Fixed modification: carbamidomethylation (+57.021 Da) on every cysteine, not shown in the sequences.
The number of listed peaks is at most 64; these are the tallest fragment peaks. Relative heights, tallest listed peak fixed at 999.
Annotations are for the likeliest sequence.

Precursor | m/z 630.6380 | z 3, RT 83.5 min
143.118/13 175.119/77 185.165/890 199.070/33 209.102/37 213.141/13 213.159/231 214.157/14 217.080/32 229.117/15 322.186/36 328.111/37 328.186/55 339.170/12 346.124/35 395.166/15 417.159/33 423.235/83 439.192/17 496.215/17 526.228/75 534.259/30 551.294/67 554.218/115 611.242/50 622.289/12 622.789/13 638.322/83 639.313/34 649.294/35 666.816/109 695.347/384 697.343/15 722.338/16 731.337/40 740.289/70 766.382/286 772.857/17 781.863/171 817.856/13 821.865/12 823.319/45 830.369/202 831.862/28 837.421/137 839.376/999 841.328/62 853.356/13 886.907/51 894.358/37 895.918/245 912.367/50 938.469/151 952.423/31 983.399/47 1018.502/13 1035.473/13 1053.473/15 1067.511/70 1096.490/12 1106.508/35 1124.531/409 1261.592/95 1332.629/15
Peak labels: y_1+ 175.119; a_2+ 185.165; internal-DT-H2O 199.070; internal-AH 209.102; b_2+ 213.159; internal-DT 217.080; internal-ID 229.117; y_2+ 322.186; internal-DTE-H2O 328.111; b_3+ 328.186; y_6-H2O++ 339.170; internal-DTE 346.124; internal-EAHG 395.166; internal-DTEA 417.159; y_3+ 423.235; internal-TEAH 439.192; y_10++ 534.259; y_4+ 551.294; y_12-H2O++ 622.289; y_12-NH3++ 622.789; y_5+ 638.322; y_13++ 666.816; y_6+ 695.347; y_14-H2O++ 722.338; y_14++ 731.337; y_15-H2O++ 772.857; y_15++ 781.863; y_16-H2O++ 830.369; y_8+ 837.421; y_16++ 839.376; y_17-H2O++ 886.907; y_17++ 895.918; y_9+ 938.469; b_10-H2O+ 1035.473; y_10+ 1067.511; b_11-H2O+ 1106.508; b_11+ 1124.531; y_12+ 1261.592; y_13+ 1332.629
Best match: VIDTEAHGETAAGSQTFR
Confidence: 0.99
Modified residues: none
Elemental formula: C79H124N24O30
Monoisotopic mass: 1888.8915 Da
Explained intensity: 82%
Neutral mass: 1888.892 Da

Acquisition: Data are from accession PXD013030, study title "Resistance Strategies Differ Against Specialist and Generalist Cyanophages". Experimental condition: organism: Synechococcus; treatment: cyanophage infection. Digested with trypsin. Mass spectrometer Q Exactive, fragmentation HCD.